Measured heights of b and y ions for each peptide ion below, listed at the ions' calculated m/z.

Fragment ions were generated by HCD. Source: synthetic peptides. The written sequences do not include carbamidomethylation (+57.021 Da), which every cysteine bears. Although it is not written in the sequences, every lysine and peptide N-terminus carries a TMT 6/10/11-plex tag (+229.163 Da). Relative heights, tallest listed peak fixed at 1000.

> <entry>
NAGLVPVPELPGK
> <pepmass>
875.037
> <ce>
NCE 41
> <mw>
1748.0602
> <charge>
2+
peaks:
	344.213   240 = b(1)
	376.276   280 = y(1)
	415.250   170 = b(2)
	433.297   70 = y(2)
	472.272   780 = b(3)
	530.350   1000 = y(3)
	585.356   940 = b(4)
	639.405   10 = y(10)²⁺
	643.434   200 = y(4)
	684.424   550 = b(5)
	772.477   30 = y(5)
	781.477   30 = b(6)
	869.529   350 = y(6)
	880.545   80 = b(7)
	968.598   20 = y(7)
	1065.651   100 = y(8)
	1106.641   20 = b(9)
//

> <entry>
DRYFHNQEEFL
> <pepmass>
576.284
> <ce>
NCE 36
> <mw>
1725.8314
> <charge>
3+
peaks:
	132.102   290 = y(1)
	251.153   20 = b(2)²⁺
	279.170   260 = y(2)
	345.197   80 = b(1)
	406.219   30 = b(4)²⁺
	474.748   380 = b(5)²⁺
	501.298   30 = b(2)
	531.770   560 = b(6)²⁺
	595.799   610 = b(7)²⁺
	660.320   1000 = b(8)²⁺
	724.841   1000 = b(9)²⁺
	798.376   80 = b(10)²⁺
	811.430   40 = b(4)
	948.489   40 = b(5)
	1062.532   20 = b(6)
//

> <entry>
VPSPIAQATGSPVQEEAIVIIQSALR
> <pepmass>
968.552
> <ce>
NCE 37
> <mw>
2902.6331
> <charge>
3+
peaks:
	175.119   240 = y(1)
	288.203   90 = y(2)
	329.239   580 = b(1)
	359.240   110 = y(3)
	426.291   30 = b(2)
	446.272   200 = y(4)
	513.323   450 = b(3)
	574.331   310 = y(5)
	687.415   520 = y(6)
	723.460   750 = b(5)
	794.497   560 = b(6)
	800.499   810 = y(7)
	899.567   1000 = y(8)
	922.556   520 = b(7)
	993.593   400 = b(8)
	1012.651   550 = y(9)
	1083.688   500 = y(10)
	1094.641   260 = b(9)
	1151.662   180 = b(10)
	1212.731   480 = y(11)
	1238.694   690 = b(11)
	1239.682   230 = y(24)²⁺
	1341.774   490 = y(12)
	1434.815   160 = b(13)
	1469.832   310 = y(13)
	1562.874   40 = b(14)
	1568.901   50 = y(14)
	1665.953   420 = y(15)
	1752.985   40 = y(16)
	1810.007   50 = y(17)
//

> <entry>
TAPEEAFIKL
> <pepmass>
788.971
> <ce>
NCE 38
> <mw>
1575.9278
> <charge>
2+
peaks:
	132.102   10 = y(1)
	331.218   880 = b(1)
	402.255   1000 = b(2)
	489.360   610 = y(2)
	499.308   20 = b(3)
	588.347   20 = y(8)²⁺
	602.444   300 = y(3)
	628.350   150 = b(4)
	723.424   280 = b(9)²⁺
	749.512   220 = y(4)
	820.549   220 = y(5)
	828.430   240 = b(6)
	949.592   120 = y(6)
	975.498   330 = b(7)
	1078.635   50 = y(7)
	1088.583   200 = b(8)
	1175.687   450 = y(8)
	1246.724   130 = y(9)
//

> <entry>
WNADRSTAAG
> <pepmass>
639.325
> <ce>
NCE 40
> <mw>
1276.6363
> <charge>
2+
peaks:
	147.076   230 = y(2)
	218.114   50 = y(3)
	416.250   330 = b(1)
	436.732   350 = b(5)²⁺
	480.248   50 = b(6)²⁺
	530.292   460 = b(2)
	530.772   120 = b(7)²⁺
	562.294   1000 = y(6)
	566.291   180 = b(8)²⁺
	601.330   450 = b(3)
	601.809   70 = b(9)²⁺
	677.321   90 = y(7)
	716.357   740 = b(4)
	748.358   170 = y(8)
	862.401   440 = y(9)
//

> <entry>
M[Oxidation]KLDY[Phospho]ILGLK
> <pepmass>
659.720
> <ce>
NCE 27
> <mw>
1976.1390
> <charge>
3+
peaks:
	367.735   90 = b(2)²⁺
	376.276   490 = y(1)
	424.277   200 = b(3)²⁺
	481.791   1000 = b(4)²⁺
	489.360   240 = y(2)
	546.381   740 = y(3)
	603.306   250 = b(5)²⁺
	716.390   820 = b(7)²⁺
	744.901   310 = b(8)²⁺
	772.549   50 = y(5)
	800.978   70 = y(9)²⁺
	801.443   250 = b(9)²⁺
	1015.579   270 = y(6)
	1130.606   60 = y(7)
//

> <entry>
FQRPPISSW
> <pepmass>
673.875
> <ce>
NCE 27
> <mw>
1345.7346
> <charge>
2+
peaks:
	205.097   260 = y(1)
	292.129   290 = y(2)
	377.239   190 = b(1)
	379.161   100 = y(3)
	484.798   250 = b(6)²⁺
	505.297   100 = b(2)
	528.314   270 = b(7)²⁺
	571.830   730 = b(8)²⁺
	661.398   630 = b(3)
	686.351   1000 = y(6)
	842.452   100 = y(7)
	968.588   130 = b(6)
	970.510   420 = y(8)
	1142.652   110 = b(8)
//

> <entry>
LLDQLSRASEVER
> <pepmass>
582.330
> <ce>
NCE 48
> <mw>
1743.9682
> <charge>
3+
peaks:
	175.119   1000 = y(1)
	202.119   40 = y(3)²⁺
	304.162   80 = y(2)
	343.254   440 = b(1)
	403.230   200 = y(3)
	423.725   10 = y(7)²⁺
	456.338   250 = b(2)
	467.241   20 = y(8)²⁺
	523.783   10 = y(9)²⁺
	528.324   40 = b(7)²⁺
	532.273   50 = y(4)
	563.843   10 = b(8)²⁺
	571.365   720 = b(3)
	587.812   130 = y(10)²⁺
	607.359   40 = b(9)²⁺
	619.305   130 = y(5)
	645.326   20 = y(11)²⁺
	671.880   90 = b(10)²⁺
	690.342   190 = y(6)
	699.424   200 = b(4)
	701.868   10 = y(12)²⁺
	785.936   10 = b(12)²⁺
	812.508   30 = b(5)
	899.540   10 = b(6)
//

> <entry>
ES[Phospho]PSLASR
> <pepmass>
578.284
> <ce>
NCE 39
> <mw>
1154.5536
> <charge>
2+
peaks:
	175.119   560 = y(1)
	262.151   100 = y(2)
	315.682   40 = y(6)²⁺
	333.188   130 = y(3)
	359.213   230 = b(1)
	526.211   100 = b(2)
	630.357   1000 = y(6)
//

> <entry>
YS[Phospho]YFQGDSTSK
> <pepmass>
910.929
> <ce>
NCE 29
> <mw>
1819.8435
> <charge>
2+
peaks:
	376.276   370 = y(1)
	393.234   500 = b(1)
	463.308   200 = y(2)
	560.232   140 = b(2)
	564.355   130 = y(3)
	651.387   1000 = y(4)
	766.414   90 = y(5)
	823.436   480 = y(6)
	951.494   270 = y(7)
	998.422   120 = b(5)
	1055.444   50 = b(6)
	1098.563   320 = y(8)
	1170.471   210 = b(7)
	1261.626   300 = y(9)
//

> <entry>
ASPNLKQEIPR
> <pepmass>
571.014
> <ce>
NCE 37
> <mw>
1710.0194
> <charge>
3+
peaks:
	175.119   227 = y(1)
	272.172   318 = y(2)
	301.207   227 = b(1)
	385.256   318 = y(3)
	388.239   273 = b(2)
	500.311   45 = y(6)²⁺
	514.298   45 = y(4)
	535.342   409 = b(6)²⁺
	556.853   45 = y(7)²⁺
	642.357   136 = y(5)
	662.401   318 = y(9)²⁺
	663.893   1000 = b(8)²⁺
	705.917   318 = y(10)²⁺
	712.419   91 = b(5)
	720.435   273 = b(9)²⁺
	999.615   45 = y(6)
//

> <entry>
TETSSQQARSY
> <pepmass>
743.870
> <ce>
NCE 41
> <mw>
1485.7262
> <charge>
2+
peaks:
	182.081   207 = y(1)
	269.113   293 = y(2)
	331.218   466 = b(1)
	425.214   155 = y(3)
	460.260   689 = b(2)
	496.251   224 = y(4)
	561.308   586 = b(3)
	609.817   483 = b(9)²⁺
	624.310   155 = y(5)
	648.340   862 = b(4)
	653.333   103 = b(10)²⁺
	735.372   1000 = b(5)
	839.401   207 = y(7)
	863.431   828 = b(6)
	926.433   396 = y(8)
	991.489   431 = b(7)
	1027.480   776 = y(9)
	1062.526   293 = b(8)
	1156.523   535 = y(10)
//